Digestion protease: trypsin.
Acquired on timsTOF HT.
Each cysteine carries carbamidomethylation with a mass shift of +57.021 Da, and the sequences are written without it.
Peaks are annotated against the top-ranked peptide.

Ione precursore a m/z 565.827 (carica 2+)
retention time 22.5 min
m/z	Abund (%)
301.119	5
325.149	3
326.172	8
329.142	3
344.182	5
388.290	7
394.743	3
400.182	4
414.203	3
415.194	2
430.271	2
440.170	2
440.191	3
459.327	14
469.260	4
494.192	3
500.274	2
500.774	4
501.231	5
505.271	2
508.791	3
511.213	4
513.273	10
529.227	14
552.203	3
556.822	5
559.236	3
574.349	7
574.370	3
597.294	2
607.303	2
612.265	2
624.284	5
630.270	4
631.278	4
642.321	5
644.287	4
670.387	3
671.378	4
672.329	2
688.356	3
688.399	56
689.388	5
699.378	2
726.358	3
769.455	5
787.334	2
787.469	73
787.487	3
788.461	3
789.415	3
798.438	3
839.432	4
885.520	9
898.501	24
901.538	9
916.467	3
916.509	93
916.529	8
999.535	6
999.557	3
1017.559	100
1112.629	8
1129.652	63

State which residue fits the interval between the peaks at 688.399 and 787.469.
gap=99.070; residue=valine (V); residue mass=99.068

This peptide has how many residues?
10 residues long.

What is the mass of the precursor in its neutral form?
Applying (m/z − 1.00728) × 2 yields 1129.639 Da.

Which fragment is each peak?
y3 +LKK 388.29; y4 +A 459.33; y5 +D 574.35; y6 +N 688.40; y7 +V 787.47; y8 +E 916.51; y9 +T 1017.56; b3 +LTE 344.18; b6 +VND 672.33; y6-H2O 670.39; y6-NH3 671.38; y7-H2O 769.46; y8-H2O 898.50; y9-H2O 999.56; y9-H2O 2+ 500.27; y9-NH3 2+ 500.77; b3-H2O 326.17; prec-H2O 2+ 556.82; int VNDA 400.18

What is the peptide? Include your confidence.
LTEVNDALKK
Confidence: 99%